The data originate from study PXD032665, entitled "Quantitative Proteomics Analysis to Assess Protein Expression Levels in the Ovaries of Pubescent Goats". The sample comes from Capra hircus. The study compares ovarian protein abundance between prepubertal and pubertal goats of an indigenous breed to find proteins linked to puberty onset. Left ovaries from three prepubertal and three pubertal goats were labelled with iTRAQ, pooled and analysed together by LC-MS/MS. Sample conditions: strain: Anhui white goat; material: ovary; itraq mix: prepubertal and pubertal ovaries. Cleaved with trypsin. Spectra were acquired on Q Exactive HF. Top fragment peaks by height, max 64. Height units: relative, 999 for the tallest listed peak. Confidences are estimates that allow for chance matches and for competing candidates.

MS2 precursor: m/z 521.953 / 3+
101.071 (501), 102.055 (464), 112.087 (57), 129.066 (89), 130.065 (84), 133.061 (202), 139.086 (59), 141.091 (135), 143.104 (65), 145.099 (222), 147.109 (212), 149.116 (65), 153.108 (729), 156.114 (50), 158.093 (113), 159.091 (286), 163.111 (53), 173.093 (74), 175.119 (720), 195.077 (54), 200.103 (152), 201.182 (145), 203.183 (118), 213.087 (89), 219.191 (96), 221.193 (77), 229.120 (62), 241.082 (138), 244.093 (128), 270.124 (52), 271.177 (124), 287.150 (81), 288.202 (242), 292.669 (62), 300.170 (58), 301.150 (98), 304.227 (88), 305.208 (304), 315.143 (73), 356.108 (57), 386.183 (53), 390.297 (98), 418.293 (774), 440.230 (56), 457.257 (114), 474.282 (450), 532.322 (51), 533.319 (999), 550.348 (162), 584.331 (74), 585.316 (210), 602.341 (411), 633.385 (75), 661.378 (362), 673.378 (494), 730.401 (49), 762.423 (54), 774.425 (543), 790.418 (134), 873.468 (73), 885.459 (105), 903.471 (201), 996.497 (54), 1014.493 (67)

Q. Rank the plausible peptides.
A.
1. (+304.21)-LDQETAQWLR | 99%

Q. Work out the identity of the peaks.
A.
101.071  Imm-Q
102.055  Imm-E
112.087  Imm-R-NH3
158.093  y1-NH3
159.091  Imm-W
173.093  internal TA
175.119  y1
200.103  internal AQ
244.093  internal DQ
271.177  y2-NH3
287.150  internal QW-CO
288.202  y2
300.170  internal WL
301.150  internal TAQ
315.143  internal QW
386.183  internal AQW
390.297  a1
418.293  b1
457.257  y3-NH3
474.282  y3
533.319  b2
584.331  y4-H2O
585.316  y4-NH3
602.341  y4
633.385  a3
661.378  b3
673.378  y5
774.425  y6
790.418  b4
873.468  b5-H2O
885.459  y7-H2O
903.471  y7
1014.493  y8-NH3

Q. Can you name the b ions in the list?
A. b1, b2, b3 and b4.

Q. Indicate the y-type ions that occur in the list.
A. y1, y2, y3, y4, y5, y6 and y7.

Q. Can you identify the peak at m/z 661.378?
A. m/z 661.378 is identified as b3, representing the first 3 residues (LDQ), charge 1+.